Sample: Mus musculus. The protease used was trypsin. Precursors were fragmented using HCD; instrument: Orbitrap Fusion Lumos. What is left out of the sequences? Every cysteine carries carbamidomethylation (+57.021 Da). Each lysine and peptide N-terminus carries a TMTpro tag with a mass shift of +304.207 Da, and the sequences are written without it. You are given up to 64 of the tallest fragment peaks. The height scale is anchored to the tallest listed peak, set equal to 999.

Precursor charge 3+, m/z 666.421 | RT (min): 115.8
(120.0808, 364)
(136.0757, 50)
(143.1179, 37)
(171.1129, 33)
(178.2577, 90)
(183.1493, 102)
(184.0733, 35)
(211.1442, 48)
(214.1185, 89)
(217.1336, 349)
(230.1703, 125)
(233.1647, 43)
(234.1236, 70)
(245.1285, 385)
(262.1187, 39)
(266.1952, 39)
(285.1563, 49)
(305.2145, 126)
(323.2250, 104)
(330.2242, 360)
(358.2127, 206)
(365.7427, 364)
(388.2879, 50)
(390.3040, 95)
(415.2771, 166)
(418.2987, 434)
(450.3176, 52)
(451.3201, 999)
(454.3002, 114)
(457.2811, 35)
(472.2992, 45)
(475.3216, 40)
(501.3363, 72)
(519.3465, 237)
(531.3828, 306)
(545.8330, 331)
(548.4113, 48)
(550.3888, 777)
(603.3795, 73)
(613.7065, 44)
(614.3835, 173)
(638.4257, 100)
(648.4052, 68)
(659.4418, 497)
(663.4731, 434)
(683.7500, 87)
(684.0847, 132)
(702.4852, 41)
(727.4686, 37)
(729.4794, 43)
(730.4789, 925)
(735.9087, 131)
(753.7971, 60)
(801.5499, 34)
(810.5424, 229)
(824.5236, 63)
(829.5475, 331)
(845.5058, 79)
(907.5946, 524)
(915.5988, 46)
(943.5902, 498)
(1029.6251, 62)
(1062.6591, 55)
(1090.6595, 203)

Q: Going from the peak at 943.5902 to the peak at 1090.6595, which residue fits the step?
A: It works out to 147.0693, which fits phenylalanine (F) (residue mass 147.0684).

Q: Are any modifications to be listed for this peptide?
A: No, there is none to report.

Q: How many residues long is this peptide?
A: 12 residues long.

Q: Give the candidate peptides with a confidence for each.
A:
- ILQAVNFPFLVK | 0.99

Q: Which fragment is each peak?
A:
120.0808: Imm-F
143.1179: int AV-CO
171.1129: int AV
214.1185: int VN
217.1336: int FP-CO
234.1236: int NF-CO
245.1285: int FP
262.1187: int NF
285.1563: int AVN
305.2145: tag ion
358.2127: int PFL
390.3040: a1
418.2987: b1
451.3201: y1
454.3002: y5^2
457.2811: int PFLV
531.3828: b2
550.3888: y2
659.4418: b3
663.4731: y3
702.4852: a4
730.4789: b4
801.5499: a5
810.5424: y4
829.5475: b5
907.5946: y5
915.5988: a6
943.5902: b6
1062.6591: a7
1090.6595: b7

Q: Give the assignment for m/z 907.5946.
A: The ion y5 accounts for m/z 907.5946: the last 5 residues (PFLVK), charge 1+.